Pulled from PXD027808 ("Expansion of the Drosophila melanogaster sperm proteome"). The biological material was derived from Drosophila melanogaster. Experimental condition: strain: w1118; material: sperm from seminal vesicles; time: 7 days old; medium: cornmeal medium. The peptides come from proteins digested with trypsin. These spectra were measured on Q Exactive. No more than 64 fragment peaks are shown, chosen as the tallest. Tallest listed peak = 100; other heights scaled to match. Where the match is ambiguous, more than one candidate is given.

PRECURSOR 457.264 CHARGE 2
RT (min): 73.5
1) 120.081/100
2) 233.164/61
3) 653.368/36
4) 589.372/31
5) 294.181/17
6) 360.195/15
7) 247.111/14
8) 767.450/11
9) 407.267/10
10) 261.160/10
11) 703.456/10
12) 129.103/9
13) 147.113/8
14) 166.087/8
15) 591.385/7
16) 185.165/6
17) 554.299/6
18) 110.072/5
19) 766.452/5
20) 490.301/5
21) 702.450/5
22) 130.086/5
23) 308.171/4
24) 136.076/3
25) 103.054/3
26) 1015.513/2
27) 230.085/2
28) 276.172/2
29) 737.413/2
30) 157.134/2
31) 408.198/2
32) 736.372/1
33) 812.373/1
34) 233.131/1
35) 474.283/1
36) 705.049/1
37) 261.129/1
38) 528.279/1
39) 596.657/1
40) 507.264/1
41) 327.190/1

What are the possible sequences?
1) FIVM(ox)IFK (0.99)

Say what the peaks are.
mz,ion
147.113,y1
294.181,y2
407.267,y3
554.299,y4
653.368,y5
327.190,y5^2
766.452,y6
261.160,b2
507.264,b4
129.103,y1-18
130.086,y1-17
276.172,y2-18
490.301,y4-64
589.372,y5-64
233.164,a2
233.131,internal M(ox)I-28
247.111,internal VM(ox)
261.129,internal M(ox)I
360.195,internal IVM(ox)
408.198,internal M(ox)IF
120.081,imm. F

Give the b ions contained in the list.
b2 and b4.

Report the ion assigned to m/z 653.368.
The annotation at m/z 653.368 is y5, which stands for the last 5 residues (VMIFK), charge 1+.

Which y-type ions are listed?
y1, y2, y3, y4, y5 and y6.